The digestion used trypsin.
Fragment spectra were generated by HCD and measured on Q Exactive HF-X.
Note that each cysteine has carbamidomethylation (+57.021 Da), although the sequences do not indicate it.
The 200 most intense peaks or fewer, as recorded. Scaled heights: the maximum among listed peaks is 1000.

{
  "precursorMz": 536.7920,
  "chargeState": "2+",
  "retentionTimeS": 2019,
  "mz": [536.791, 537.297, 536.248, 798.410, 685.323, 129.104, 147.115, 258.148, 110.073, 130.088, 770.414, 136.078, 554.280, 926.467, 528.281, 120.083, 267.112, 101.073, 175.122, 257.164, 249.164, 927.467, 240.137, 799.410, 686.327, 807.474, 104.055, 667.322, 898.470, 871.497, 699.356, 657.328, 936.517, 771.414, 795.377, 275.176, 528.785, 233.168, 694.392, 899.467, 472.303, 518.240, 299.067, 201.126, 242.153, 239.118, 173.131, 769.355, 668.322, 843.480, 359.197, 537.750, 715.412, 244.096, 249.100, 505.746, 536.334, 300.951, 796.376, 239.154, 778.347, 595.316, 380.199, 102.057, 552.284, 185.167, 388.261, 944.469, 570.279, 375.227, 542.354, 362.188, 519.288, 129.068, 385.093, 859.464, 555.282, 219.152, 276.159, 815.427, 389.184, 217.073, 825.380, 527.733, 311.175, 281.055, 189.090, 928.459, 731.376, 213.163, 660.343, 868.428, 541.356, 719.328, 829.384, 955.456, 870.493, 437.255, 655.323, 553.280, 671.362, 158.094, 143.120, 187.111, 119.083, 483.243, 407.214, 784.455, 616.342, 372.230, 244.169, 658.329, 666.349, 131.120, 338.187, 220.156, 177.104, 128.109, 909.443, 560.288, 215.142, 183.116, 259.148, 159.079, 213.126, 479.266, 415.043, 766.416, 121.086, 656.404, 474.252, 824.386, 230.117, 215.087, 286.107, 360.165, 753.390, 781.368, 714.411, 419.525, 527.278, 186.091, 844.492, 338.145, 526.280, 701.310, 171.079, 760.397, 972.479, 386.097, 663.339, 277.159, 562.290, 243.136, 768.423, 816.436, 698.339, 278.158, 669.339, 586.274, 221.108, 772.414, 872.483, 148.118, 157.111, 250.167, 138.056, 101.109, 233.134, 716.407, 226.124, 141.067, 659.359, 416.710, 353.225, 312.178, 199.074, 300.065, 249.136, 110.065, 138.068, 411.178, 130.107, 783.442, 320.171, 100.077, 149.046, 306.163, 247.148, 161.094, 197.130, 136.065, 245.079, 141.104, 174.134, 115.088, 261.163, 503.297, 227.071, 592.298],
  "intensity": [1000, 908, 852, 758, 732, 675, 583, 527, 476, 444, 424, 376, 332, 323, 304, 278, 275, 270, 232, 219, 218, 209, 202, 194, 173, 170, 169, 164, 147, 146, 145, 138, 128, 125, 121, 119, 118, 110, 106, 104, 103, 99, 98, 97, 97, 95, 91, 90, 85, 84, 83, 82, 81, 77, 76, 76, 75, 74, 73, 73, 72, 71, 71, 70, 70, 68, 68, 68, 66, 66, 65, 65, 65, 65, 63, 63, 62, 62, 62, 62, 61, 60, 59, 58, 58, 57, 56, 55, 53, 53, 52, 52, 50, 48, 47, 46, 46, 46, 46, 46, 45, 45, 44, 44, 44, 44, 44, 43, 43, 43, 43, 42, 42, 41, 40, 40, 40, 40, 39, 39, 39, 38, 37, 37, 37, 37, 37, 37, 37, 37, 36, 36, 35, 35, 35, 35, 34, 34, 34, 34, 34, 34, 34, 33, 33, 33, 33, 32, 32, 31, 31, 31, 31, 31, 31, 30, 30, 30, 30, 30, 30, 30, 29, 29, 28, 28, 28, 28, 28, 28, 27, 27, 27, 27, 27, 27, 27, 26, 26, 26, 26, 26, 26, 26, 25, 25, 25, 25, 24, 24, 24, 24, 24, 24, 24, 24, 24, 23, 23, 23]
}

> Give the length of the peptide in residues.
8 residues long.

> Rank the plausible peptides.
RYYAMLQK
Assignment confidence: 99%
Could also be: none close

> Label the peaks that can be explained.
101.073 = immonium Q | 101.109 = immonium K | 104.055 = immonium M | 129.104 = y1-H2O | 130.088 = y1-NH3 | 130.107 = y1-H2O iso1 | 136.078 = immonium Y | 147.115 = y1 | 148.118 = y1 iso1 | 257.164 = y2-H2O | 258.148 = y2-NH3 | 275.176 = y2 | 388.261 = y3 | 483.243 = b3 | 528.281 = p-NH3 2+ | 528.785 = p-NH3 2+ iso1 | 536.791 = p 2+ | 537.297 = p 2+ iso1 | 554.280 = b4 | 555.282 = b4 iso1 | 657.328 = a5 | 658.329 = a5 iso1 | 685.323 = b5 | 686.327 = b5 iso1 | 770.414 = a6 | 771.414 = a6 iso1 | 772.414 = a6 iso2 | 798.410 = b6 | 799.410 = b6 iso1 | 898.470 = a7 | 899.467 = a7 iso1 | 909.443 = b7-NH3 | 926.467 = b7 | 927.467 = b7 iso1

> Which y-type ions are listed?
y1, y2 and y3.

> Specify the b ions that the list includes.
b3, b4, b5, b6 and b7.

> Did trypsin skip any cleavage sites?
1, located after R1.

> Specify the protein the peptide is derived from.
Glycosyltransferase (BTBSAS_20197, A0A1D2KT39, Brochothrix thermosphacta), residues 138 to 145.